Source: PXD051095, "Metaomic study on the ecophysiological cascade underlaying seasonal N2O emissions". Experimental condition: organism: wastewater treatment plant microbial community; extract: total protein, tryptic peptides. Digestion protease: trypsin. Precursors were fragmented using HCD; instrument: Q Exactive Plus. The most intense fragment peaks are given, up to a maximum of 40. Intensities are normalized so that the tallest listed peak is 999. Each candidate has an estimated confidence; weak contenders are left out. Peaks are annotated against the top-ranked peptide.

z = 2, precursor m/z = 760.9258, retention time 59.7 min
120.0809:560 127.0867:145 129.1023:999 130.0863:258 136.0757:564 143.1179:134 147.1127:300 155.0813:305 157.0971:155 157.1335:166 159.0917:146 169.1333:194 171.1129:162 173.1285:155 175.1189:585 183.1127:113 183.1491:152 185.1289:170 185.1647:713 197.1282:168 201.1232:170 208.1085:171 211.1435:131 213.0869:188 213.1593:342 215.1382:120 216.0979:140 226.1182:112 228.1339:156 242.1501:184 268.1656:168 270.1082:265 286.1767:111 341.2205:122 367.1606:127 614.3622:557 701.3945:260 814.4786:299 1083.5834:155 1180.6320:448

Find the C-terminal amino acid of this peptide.
Arginine, written R.

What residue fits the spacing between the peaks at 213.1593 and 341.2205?
The gap equals 128.0612 and corresponds to glutamine (Q), which has a residue mass of 128.0586.

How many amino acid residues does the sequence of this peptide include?
Number of residues: 15.

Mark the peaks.
175.1189,y(1)
185.1647,a(2)
213.1593,b(2)
268.1656,TLA-H2O internal
270.1082,GPD internal
286.1767,TLA internal
341.2205,b(3)
367.1606,PGPD internal
614.3622,y(6)
701.3945,y(7)
814.4786,y(8)
1083.5834,y(11)
1180.6320,y(12)

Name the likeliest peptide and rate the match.
LVQPGPDLSPGTLAR
P(correct): 99%
Runners-up: n/a